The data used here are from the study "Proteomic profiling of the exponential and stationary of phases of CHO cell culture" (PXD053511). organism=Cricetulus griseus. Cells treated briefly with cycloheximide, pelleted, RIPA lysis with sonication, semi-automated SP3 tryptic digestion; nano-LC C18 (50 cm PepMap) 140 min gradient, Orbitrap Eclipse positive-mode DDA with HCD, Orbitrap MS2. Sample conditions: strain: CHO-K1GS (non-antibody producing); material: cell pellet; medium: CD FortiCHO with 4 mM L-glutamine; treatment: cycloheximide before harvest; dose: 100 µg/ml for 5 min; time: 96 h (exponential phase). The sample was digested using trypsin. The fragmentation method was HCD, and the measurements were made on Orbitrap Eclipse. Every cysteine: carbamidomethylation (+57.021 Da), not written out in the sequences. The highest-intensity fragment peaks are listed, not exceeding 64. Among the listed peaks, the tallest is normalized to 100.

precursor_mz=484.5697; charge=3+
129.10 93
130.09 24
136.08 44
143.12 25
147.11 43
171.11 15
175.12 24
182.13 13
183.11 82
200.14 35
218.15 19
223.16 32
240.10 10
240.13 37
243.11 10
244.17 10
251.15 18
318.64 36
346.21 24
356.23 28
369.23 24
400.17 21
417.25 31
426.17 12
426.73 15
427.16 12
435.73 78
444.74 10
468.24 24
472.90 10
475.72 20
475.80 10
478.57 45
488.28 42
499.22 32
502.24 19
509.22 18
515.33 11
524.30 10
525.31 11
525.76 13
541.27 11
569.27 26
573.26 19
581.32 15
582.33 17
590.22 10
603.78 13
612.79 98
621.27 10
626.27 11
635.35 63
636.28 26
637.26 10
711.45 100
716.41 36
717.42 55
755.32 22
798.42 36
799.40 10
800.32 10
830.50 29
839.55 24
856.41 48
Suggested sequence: QVSSDHYFAAGAAK
Certainty: 99%
Close rivals: none in contention
Formula: C64H94N18O21; Error: +2.2 ppm; Cleavages seen: 11 of 13; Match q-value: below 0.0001; Measured neutral mass: 1450.687 Da
Peaks accounted for: 129.10 is y1-H2O, 130.09 is y1-NH3, 136.08 is immonium Y, 147.11 is y1, 200.14 is a2, 218.15 is y2, 318.64 is b6-H2O²⁺, 346.21 is y4, 400.17 is b7-H2O²⁺, 417.25 is y5, 427.16 is internal-SSDH, 468.24 is y9²⁺, 478.57 is p-H2O³⁺, 488.28 is y6, 499.22 is b5-H2O, 525.76 is y10²⁺, 569.27 is y11²⁺, 573.26 is b11-H2O²⁺, 603.78 is y12-H2O²⁺, 612.79 is y12²⁺, 635.35 is y7, 636.28 is b6-H2O, 637.26 is b6-NH3, 798.42 is y8, 800.32 is b7-NH3